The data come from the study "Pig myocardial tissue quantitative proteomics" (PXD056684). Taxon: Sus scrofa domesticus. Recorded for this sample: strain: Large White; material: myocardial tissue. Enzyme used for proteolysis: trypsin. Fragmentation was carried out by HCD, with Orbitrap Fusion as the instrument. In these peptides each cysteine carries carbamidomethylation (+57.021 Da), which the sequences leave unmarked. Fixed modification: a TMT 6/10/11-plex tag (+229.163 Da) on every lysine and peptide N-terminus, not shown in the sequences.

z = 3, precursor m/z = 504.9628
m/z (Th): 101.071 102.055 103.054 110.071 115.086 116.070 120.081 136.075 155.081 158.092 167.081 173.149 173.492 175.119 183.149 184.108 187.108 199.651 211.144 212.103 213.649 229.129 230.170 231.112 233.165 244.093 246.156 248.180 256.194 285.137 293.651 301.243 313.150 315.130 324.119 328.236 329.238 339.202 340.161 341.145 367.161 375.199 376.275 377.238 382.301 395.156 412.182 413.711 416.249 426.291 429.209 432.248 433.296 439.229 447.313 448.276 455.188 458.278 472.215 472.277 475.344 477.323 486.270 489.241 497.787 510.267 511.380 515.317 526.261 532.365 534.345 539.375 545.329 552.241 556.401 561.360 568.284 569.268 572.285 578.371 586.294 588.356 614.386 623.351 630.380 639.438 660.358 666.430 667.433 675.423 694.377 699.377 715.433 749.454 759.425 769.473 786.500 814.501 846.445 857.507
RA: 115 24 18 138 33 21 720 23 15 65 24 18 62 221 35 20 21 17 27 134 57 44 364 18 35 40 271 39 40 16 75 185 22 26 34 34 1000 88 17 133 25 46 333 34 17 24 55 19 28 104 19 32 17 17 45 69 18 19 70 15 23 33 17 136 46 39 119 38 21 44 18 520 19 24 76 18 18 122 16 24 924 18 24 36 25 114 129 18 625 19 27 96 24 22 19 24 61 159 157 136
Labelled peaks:
- 175.12: y1
- 246.16: y2
- 375.20: y3
- 489.24: y4
- 586.29: y5
- 293.65: y5^2+
- 699.38: y6
- 846.45: y7
- 329.24: b1
- 426.29: b2
- 539.38: b3
- 667.43: b4
- 814.50: b5
- 158.09: y1-17
- 229.13: y2-17
- 472.22: y4-17
- 568.28: y5-18
- 569.27: y5-17
- 285.14: y5-17^2+
- 301.24: a1
- 511.38: a3
- 639.44: a4
- 183.15: PL-28 internal
- 184.11: PN-28 internal
- 211.14: PL internal
- 212.10: PN internal
- 244.09: NE internal
- 315.13: NEA internal
- 339.20: PLQ internal
- 341.15: PNE internal
- 412.18: PNEA internal
- 486.27: PLQF internal
- 101.07: immonium Q
- 102.06: immonium E
- 120.08: immonium F
- 230.17: cleaved tag
Sequences that fit: {"VPLQFLPNEAR": "secure, 99%"}
Chemical formula: C67[13C]4H114N17[15N]O18
Theoretical neutral mass: 1511.8663 Da
Precursor mass error: +0.2 ppm
Cleavages seen: 10 of 10
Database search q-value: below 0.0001
Source protein: NADH dehydrogenase [ubiquinone] 1 subunit C2 (NDUFC2, A0A4X1UCN9)
Order taken from the database: none